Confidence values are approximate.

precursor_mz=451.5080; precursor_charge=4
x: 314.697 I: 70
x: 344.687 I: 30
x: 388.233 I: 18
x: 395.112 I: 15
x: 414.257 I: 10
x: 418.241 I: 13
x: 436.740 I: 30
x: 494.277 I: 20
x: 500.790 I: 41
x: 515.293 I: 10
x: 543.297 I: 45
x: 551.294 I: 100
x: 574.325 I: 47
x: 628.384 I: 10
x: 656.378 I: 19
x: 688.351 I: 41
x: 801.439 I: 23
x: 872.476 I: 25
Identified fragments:
494.28  y4+
551.29  y5+
688.35  y6+
801.44  y7+
872.48  y8+
436.74  y8++
500.79  y9++
574.33  y10++
543.30  b4+
656.38  b5+
418.24  b10+++
515.29  a4+
628.38  a5+
Proposed sequence: RKEEIFKALHGGVYR, probability 99%
Mods: none
Calculated mass: 1801.9951 Da
Error: +4.3 ppm
Backbone bonds with an ion: 8 of 14
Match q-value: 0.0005
Stretches of unproven order: R1-E4, G12-R15

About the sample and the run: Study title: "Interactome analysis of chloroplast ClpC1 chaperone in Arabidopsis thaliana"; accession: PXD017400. The biological material was derived from Arabidopsis thaliana. Experimental condition: material: rosette leaf, StrepTactin affinity eluate. enzyme=trypsin. These spectra were measured on Q Exactive.